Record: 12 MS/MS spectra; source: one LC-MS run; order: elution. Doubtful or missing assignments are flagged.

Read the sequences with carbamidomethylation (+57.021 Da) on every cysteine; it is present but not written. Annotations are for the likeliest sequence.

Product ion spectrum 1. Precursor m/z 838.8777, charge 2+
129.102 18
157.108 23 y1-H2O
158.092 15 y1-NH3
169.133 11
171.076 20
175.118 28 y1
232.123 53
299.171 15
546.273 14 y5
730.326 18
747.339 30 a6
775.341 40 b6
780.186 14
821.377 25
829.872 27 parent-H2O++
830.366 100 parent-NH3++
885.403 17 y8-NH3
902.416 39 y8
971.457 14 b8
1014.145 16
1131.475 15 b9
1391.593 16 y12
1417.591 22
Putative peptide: REECSIPVCGQEGR
P(correct): 90%
Elemental formula: C65H109N23O25S2
Precursor error: +0.1 ppm

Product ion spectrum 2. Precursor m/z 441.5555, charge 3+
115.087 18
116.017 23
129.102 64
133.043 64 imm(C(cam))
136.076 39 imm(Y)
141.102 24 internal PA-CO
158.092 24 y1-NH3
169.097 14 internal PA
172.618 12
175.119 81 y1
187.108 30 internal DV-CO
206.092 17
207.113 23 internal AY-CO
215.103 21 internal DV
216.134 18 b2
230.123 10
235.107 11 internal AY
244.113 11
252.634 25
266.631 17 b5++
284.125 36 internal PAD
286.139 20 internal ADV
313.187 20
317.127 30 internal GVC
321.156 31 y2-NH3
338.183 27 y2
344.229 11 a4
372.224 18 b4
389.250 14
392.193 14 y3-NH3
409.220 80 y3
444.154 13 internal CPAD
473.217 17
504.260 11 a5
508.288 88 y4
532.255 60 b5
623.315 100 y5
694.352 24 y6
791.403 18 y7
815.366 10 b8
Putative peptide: SKGVCPADVAYR
P(correct): 99%
Elemental formula: C56H91N17O18S
Precursor error: -0.2 ppm

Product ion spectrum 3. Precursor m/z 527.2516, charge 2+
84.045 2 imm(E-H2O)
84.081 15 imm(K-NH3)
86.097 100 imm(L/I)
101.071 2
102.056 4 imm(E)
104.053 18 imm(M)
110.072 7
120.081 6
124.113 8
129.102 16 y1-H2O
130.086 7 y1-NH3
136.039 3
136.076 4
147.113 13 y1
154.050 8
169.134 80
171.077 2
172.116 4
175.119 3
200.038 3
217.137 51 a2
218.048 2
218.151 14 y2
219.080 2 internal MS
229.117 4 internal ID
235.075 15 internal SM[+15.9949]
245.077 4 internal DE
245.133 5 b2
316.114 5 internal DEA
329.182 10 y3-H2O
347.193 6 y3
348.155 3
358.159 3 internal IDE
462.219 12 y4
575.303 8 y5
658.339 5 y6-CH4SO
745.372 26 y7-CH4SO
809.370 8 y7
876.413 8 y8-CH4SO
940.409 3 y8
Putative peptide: IMSM[+15.9949]IDEAK
P(correct): 99%
Elemental formula: C43H76N10O16S2
Precursor error: +0.4 ppm

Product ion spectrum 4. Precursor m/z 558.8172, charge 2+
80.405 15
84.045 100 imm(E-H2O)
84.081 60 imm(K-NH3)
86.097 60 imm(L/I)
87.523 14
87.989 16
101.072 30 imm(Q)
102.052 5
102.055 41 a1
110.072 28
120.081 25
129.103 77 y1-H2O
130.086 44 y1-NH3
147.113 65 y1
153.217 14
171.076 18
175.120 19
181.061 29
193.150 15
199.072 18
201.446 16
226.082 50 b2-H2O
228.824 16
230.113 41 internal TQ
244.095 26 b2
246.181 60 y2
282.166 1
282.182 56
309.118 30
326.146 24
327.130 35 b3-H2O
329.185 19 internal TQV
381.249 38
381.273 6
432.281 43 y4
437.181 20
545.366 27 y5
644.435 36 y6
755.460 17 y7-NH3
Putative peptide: ENTQVISVVK
P(correct): 99%
Elemental formula: C48H85N13O17
Precursor error: +1.1 ppm

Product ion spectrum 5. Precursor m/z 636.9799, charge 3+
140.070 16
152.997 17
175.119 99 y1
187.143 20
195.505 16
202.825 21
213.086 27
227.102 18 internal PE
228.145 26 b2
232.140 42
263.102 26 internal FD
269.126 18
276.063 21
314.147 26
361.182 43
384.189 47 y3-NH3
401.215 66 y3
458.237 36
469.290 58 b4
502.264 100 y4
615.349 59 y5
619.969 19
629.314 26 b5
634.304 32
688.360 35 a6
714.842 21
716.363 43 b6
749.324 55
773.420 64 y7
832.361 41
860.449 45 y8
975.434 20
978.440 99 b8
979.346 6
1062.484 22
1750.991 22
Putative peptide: ARIQCSFDASGTLTPER
P(correct): 99%
Elemental formula: C79H129N25O28S
Precursor error: +1.0 ppm

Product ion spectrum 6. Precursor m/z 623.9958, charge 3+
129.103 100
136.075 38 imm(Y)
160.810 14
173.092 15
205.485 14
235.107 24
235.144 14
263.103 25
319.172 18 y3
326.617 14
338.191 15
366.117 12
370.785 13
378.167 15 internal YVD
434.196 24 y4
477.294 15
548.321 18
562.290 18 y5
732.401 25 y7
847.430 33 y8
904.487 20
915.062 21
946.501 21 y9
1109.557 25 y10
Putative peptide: VKDFATVYVDAVKDSGR
P(correct): 90%
Elemental formula: C83H132N22O27
Precursor error: +1.3 ppm

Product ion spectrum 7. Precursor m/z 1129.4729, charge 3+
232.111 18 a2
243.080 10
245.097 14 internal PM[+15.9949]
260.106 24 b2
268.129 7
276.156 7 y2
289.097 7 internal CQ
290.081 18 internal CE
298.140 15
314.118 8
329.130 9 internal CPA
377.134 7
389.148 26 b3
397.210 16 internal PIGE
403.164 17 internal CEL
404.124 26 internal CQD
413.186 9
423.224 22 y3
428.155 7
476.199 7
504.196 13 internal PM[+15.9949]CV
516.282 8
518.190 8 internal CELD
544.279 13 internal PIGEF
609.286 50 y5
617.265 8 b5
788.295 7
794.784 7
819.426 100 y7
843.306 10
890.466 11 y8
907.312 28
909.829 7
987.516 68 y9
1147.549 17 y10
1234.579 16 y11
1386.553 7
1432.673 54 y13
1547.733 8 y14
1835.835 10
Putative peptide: VCELDESNTPM[+15.9949]CVCQDPTSCPAPIGEFEK
P(correct): 90%
Elemental formula: C138H216N36O53S5
Precursor error: +1.5 ppm

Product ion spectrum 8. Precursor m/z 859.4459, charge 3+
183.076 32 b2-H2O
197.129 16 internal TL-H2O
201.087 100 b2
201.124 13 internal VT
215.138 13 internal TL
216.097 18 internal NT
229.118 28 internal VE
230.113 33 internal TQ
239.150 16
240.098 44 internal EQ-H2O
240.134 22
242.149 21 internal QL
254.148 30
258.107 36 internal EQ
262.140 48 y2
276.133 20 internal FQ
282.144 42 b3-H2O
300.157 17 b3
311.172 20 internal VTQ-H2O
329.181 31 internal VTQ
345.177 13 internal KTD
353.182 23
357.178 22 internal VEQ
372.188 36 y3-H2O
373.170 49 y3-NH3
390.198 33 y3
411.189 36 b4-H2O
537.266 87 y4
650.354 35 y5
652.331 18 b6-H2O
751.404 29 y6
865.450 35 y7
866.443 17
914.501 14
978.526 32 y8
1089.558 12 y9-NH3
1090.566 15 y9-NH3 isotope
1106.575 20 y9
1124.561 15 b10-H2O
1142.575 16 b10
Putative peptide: EAVEQLQKTDVTQQLNTLFQDK
P(correct): 99%
Elemental formula: C111H182N30O40
Precursor error: +1.1 ppm

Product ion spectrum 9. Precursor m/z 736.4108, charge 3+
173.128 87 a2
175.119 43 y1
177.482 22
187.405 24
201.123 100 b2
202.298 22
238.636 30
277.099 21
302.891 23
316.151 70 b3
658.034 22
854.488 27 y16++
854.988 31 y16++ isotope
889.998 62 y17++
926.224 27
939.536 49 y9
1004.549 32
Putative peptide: SLDLAGNQLSRLPEGLPASLR
P(correct): 90%
Elemental formula: C95H163N29O31
Precursor error: +1.6 ppm

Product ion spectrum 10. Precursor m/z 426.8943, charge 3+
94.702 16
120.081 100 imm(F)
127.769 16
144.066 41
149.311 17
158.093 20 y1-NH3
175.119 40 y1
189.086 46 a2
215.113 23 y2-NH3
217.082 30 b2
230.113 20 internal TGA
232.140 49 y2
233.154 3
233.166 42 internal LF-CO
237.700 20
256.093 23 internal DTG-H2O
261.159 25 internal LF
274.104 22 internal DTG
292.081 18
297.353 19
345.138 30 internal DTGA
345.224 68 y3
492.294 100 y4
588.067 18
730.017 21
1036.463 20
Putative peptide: DTDTGALLFIGR
P(correct): 90%
Elemental formula: C56H91N15O19
Precursor error: -0.4 ppm

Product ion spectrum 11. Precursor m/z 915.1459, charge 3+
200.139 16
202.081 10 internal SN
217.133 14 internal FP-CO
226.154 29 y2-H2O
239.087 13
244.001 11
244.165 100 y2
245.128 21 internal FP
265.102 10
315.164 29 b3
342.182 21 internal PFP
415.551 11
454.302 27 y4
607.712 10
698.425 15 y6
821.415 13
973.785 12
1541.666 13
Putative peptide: LSNLQQLHLDHNNLEEFPFPLPK
P(correct): 60%

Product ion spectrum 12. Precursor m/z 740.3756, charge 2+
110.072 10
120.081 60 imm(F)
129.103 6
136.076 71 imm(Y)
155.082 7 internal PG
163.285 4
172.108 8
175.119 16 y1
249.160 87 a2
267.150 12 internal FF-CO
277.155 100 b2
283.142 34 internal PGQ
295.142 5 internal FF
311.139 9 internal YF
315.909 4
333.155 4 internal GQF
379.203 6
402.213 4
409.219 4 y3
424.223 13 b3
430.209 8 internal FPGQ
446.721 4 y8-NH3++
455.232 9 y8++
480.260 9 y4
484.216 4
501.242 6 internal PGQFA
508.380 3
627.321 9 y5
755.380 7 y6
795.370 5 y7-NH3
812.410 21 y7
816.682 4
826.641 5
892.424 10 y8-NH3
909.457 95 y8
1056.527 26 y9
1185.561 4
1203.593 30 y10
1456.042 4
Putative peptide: IYFFPGQFAFSR
P(correct): 99%
Elemental formula: C75H98N16O16
Precursor error: +1.3 ppm

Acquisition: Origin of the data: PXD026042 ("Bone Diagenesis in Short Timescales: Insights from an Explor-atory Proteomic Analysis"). The biological source of the sample is Rattus rattus. Bone decalcified in 10% formic acid; the insoluble pellet was extracted with guanidine hydrochloride, buffer-exchanged, reduced, alkylated, trypsin-digested and C18-desalted; nanoLC-MS/MS on a Q Exactive Plus with a top-10 DDA method. Sample details: material: limb bone; extract: acid-insoluble guanidine hydrochloride extract. Enzymatic digestion was performed using trypsin.